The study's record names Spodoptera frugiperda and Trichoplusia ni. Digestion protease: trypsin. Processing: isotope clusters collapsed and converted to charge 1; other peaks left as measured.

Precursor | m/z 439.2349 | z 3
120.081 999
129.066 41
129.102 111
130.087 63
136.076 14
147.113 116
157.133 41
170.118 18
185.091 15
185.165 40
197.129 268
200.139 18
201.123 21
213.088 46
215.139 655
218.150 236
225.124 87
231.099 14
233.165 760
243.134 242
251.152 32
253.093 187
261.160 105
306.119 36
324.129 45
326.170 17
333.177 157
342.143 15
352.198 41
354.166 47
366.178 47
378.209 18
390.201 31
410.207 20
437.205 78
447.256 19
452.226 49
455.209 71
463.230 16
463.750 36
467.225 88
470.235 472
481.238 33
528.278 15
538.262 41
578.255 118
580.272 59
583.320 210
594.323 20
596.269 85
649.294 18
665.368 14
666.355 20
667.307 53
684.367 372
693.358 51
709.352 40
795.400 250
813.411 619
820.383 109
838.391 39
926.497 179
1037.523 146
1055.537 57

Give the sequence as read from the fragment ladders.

The neutral mass is 1314.683 Da for the 3+ precursor at m/z 439.2349.

In the y series, reading runs from the C-terminus and begins at water plus a proton (19.018):
y1 147.113: +128.095 = K
y2 218.150: +71.037 = A
y3 333.177: +115.027 = D
y4 470.235: +137.058 = H
y5 583.320: +113.085 = L/I
y6 684.367: +101.047 = T
y7 813.411: +129.044 = E
y8 926.497: +113.086 = L/I
y9 1055.537: +129.040 = E
Delta (MH+ - last y): 260.15 = maybe F + L/I; order not shown

Start at 1.007 (a proton) and follow the b series from the N-terminus:
b2 261.160: +260.153 = maybe F + L/I; order not shown
b3 390.201: +129.041 = E

What the steps support is [260.153 Da]ELETLHDAK; they leave the rest open. L = Leu or Ile.

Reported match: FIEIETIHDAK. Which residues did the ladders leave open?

- FI: calculated 260.152, observed 260.153
Calculated mass 1314.682 Da; observed 1314.683 Da.

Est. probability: 99%
What each peak is: 120.081 is imm. F | 129.102 is y1-H2O | 130.087 is y1-NH3 | 147.113 is y1 | 197.129 is TI-H2O internal | 200.139 is y2-H2O | 201.123 is y2-NH3 | 213.088 is ET-H2O internal | 215.139 is TI internal | 218.150 is y2 | 225.124 is IE-H2O internal | 231.099 is ET internal | 233.165 is a2 | 243.134 is IE internal | 251.152 is IH internal | 253.093 is HD internal | 261.160 is b2 | 324.129 is HDA internal | 333.177 is y3 | 352.198 is TIH internal | 366.178 is IHD internal | 390.201 is b3 | 452.226 is y4-H2O | 463.750 is y8²⁺ | 467.225 is TIHD internal | 470.235 is y4 | 481.238 is ETIH internal | 583.320 is y5 | 666.355 is y6-H2O | 684.367 is y6 | 795.400 is y7-H2O | 813.411 is y7 | 926.497 is y8 | 1037.523 is y9-H2O | 1055.537 is y9